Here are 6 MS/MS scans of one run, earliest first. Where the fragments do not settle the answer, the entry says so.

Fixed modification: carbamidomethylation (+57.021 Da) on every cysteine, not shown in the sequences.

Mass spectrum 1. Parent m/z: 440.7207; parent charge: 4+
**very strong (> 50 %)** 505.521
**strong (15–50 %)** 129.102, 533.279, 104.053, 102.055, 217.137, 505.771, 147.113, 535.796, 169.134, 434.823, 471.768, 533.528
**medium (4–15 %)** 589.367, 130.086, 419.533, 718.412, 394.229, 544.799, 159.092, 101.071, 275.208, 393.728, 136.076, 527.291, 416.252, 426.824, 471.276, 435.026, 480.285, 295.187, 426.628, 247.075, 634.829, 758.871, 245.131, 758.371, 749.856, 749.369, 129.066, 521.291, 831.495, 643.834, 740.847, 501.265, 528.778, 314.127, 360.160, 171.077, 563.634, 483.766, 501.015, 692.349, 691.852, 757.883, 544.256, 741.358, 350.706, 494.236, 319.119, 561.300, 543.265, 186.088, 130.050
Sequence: IMDNQ[Ammonia-loss]SEQLEGKEKK [45%]; else IMDNQSEQ[Ammonia-loss]LEGKEKK [15%]; else IMDN[Ammonia-loss]QSEQLEGKEKK [10%]; else anything else [30%]
The doubt is over which residue is modified.
Assigned peaks for the leading candidate: 147.113 = y_1, 275.208 = y_2, 589.367 = y_5, 295.187 = y_5 2+, 718.412 = y_6, 831.495 = y_7, 416.252 = y_7 2+, 480.285 = y_8 2+, 544.799 = y_9 2+, 643.834 = y_11 2+, 758.371 = y_13 2+, 245.131 = b_2, 360.160 = b_3, 129.102 = y_1-H2O, 130.086 = y_1-NH3, 350.706 = y_6-H2O 2+, 471.276 = y_8-H2O 2+, 471.768 = y_8-NH3 2+, 535.796 = y_9-H2O 2+, 634.829 = y_11-H2O 2+, 691.852 = y_12-H2O 2+, 692.349 = y_12-NH3 2+, 749.369 = y_13-H2O 2+, 749.856 = y_13-NH3 2+, 217.137 = a_2, 101.071 = Q immonium, 102.055 = E immonium, 104.053 = M immonium, 758.871 = y_13 2+ iso1

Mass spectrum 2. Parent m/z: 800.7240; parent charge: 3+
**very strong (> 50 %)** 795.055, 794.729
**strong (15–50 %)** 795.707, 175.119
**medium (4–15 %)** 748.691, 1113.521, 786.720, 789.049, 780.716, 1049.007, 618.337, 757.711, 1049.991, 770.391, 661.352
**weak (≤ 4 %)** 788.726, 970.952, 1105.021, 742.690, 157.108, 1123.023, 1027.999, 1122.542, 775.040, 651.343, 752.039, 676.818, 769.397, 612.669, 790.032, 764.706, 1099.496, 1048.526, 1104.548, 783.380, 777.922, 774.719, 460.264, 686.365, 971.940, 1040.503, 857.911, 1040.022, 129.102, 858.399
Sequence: ECEEGQIPRPRPQHPERER [65%]; else anything else [35%]
Assigned peaks: 175.119 = y_1, 460.264 = y_3, 686.365 = y_5, 1048.526 = y_8, 651.343 = y_10 2+, 777.922 = y_12 2+, 661.352 = y_16 3+, 757.711 = y_18 3+, 1099.496 = b_9, 676.818 = b_11 2+, 857.911 = b_14 2+, 970.952 = b_16 2+, 1049.007 = b_17 2+, 1113.521 = b_18 2+, 157.108 = y_1-H2O, 769.397 = y_12-NH3 2+, 1040.503 = b_17-NH3 2+, 1105.021 = b_18-NH3 2+, 794.729 = parent-H2O 3+, 795.055 = parent-NH3 3+

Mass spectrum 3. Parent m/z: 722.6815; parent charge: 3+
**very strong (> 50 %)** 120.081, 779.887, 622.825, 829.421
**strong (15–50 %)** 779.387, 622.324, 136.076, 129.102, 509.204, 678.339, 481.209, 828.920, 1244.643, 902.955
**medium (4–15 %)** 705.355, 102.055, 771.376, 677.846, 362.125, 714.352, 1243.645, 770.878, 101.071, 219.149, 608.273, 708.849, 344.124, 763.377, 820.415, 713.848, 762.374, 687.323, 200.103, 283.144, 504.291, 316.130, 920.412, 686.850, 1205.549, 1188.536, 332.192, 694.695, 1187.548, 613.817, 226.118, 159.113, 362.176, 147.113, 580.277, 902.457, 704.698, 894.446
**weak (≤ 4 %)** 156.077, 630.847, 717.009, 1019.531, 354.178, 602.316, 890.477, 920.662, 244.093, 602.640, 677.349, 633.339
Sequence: no reliable match

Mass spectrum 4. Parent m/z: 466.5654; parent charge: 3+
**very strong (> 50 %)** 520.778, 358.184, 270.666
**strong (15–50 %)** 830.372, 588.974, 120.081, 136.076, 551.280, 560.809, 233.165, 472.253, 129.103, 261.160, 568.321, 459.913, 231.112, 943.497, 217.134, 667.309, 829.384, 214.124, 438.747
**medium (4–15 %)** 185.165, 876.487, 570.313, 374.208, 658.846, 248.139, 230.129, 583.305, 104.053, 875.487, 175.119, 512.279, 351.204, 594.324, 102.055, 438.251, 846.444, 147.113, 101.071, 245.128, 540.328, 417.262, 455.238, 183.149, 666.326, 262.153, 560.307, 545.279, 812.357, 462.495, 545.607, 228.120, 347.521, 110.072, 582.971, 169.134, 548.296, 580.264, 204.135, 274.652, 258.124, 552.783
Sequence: SRNPIYSNN[Deamidated]FGK [55%]; else SRNPIYSN[Deamidated]NFGK [45%]
The doubt is over which residue is modified.
Assigned peaks for the leading candidate: 147.113 = y_1, 204.135 = y_2, 351.204 = y_3, 667.309 = y_6, 830.372 = y_7, 358.184 = b_3, 455.238 = b_4, 228.120 = b_4 2+, 568.321 = b_5, 129.103 = y_1-H2O, 812.357 = y_7-H2O, 540.328 = a_5, 374.208 = PIY internal, 120.081 = F immonium, 136.076 = Y immonium

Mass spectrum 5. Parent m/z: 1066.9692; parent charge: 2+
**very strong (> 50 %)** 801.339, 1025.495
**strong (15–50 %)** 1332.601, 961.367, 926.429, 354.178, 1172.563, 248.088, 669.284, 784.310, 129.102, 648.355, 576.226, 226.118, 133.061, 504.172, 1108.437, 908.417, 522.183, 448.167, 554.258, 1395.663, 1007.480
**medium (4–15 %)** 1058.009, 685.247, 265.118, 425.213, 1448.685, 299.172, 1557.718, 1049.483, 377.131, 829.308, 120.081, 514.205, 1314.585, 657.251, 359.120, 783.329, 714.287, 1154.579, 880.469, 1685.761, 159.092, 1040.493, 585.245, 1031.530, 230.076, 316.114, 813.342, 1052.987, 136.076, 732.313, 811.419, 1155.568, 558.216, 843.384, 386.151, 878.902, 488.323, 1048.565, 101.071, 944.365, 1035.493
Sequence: EYNDYKLVFCPQQAEDN [99%]
Assigned peaks: 133.061 = y_1, 248.088 = y_2, 377.131 = y_3, 448.167 = y_4, 576.226 = y_5, 801.339 = y_7, 961.367 = y_8, 1108.437 = y_9, 1448.685 = y_12, 522.183 = b_4, 685.247 = b_5, 813.342 = b_6, 926.429 = b_7, 1025.495 = b_8, 1172.563 = b_9, 1332.601 = b_10, 1557.718 = b_12, 1685.761 = b_13, 843.384 = b_13 2+, 878.902 = b_14 2+, 230.076 = y_2-H2O, 359.120 = y_3-H2O, 558.216 = y_5-H2O, 783.329 = y_7-H2O, 784.310 = y_7-NH3, 504.172 = b_4-H2O, 908.417 = b_7-H2O, 1007.480 = b_8-H2O, 1314.585 = b_10-H2O, 265.118 = a_2, 657.251 = a_5, 226.118 = PQ internal, 316.114 = AED internal, 354.178 = PQQ internal, 386.151 = CPQ internal, 425.213 = PQQA internal, 488.323 = KLVF internal, 514.205 = CPQQ internal, 554.258 = PQQAE internal, 669.284 = PQQAED internal, 101.071 = Q immonium, 120.081 = F immonium, 136.076 = Y immonium

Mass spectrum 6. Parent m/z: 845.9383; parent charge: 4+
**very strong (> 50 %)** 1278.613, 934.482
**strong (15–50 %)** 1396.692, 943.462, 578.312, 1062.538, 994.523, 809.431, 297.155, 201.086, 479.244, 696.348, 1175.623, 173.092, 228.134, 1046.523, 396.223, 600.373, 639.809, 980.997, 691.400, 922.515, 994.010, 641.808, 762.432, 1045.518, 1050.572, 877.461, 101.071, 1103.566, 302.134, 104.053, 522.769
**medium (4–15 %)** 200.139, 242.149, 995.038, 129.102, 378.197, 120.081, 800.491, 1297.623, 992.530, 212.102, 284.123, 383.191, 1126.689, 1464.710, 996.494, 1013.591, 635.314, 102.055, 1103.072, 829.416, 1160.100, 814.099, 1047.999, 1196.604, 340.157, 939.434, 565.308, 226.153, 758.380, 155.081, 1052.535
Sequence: LSWLREQMGLVSQEPVLFNETIGSNIAYGK isolated at M+1 [20%]; else LSWLREQMGLVSQEPVLFN[Deamidated]ETIGSNIAYGK [15%]; else anything else [65%]
Either deamidation, or the instrument picked a heavier isotope.
Assigned peaks for the leading candidate: 809.431 = y_8, 922.515 = y_9, 522.769 = b_8 2+, 829.416 = b_14 2+, 129.102 = y_1-H2O, 1396.692 = y_13-NH3, 1160.100 = y_22-NH3 2+, 1196.604 = b_10-H2O, 101.071 = Q immonium, 102.055 = E immonium, 104.053 = M immonium, 120.081 = F immonium

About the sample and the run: Conditions of this sample: material: tempeh; extract: SDS lysate, S-Trap tryptic peptides. The sample was digested using trypsin. The spectra come from Orbitrap Exploris 480, and fragmentation was by HCD.